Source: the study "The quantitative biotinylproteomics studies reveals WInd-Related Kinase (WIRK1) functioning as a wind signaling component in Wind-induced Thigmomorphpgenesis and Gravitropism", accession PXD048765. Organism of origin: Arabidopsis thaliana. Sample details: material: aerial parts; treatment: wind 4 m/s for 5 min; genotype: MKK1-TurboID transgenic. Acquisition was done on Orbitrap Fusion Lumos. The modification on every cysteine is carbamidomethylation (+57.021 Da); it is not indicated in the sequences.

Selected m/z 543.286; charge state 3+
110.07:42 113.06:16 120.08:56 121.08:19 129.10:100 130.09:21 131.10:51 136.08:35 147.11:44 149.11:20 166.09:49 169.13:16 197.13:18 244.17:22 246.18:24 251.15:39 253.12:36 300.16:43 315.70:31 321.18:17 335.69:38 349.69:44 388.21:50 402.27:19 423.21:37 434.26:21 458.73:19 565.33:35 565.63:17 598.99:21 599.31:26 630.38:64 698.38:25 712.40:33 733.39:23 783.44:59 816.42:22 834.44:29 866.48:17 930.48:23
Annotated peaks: 110.07 (H immonium) | 120.08 (F immonium) | 129.10 (y1-H2O) | 130.09 (y1-NH3) | 136.08 (Y immonium) | 147.11 (y1) | 246.18 (y2) | 251.15 (b2) | 300.16 (b5++) | 349.69 (b6++) | 388.21 (b3) | 402.27 (y4) | 423.21 (b7++) | 458.73 (b8++) | 565.33 (y5) | 599.31 (b5) | 698.38 (b6) | 712.40 (y6) | 783.44 (y7) | 866.48 (y8-CH4SO) | 930.48 (y8)
Matches:
* LHHPNVM[+15.9949]AFYGVVK - 99%
Theoretical neutral mass: 1626.8341 Da; Backbone bonds with an ion: 10 of 13; Protein: RAF-like serine/threonine-protein kinase 24 (RAF24, O64768); Location: 1032-1045; Species: Arabidopsis thaliana; Measured neutral mass: 1626.836 Da